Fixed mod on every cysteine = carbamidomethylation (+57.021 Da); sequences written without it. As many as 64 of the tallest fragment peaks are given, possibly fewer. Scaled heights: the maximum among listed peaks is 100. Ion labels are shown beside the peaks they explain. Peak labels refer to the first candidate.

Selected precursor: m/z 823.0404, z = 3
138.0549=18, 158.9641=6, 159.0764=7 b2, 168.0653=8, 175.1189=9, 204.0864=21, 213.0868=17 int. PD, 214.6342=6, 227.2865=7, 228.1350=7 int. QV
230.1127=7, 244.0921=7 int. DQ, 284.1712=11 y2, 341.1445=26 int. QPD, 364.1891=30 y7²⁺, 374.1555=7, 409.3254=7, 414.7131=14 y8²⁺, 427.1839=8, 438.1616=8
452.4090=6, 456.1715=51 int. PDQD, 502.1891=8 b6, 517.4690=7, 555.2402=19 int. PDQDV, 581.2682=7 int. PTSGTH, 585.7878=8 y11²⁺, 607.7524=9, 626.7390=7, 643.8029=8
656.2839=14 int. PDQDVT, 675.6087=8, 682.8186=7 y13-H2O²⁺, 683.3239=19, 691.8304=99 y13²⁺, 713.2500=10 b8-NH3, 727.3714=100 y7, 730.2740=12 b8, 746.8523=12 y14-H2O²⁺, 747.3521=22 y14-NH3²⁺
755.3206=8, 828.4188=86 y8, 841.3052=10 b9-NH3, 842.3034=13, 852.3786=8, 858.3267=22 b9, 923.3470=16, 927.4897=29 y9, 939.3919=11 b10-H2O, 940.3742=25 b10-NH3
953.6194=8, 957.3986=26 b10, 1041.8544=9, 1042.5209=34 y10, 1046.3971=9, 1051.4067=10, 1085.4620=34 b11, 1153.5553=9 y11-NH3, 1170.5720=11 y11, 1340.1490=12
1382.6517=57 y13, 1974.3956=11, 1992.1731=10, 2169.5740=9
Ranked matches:
1. ASGGNDNNQVQPDQDVTPTSGTHK | 0.99
Elemental formula: C98H155N33O42 | Bonds covered: 12 of 23 | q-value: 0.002 | Observed mass: 2466.099 Da | Stretches of unproven order: A1-S2, G3-D6, P12-D13, P18-T22, H23-K24

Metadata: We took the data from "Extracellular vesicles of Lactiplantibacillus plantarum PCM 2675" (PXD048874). Recorded for this sample: organism: Lactiplantibacillus plantarum; strain: PCM 2675; material: extracellular vesicles; medium: MRS agar. Protein digestion was performed with trypsin. Instrument: Q Exactive HF.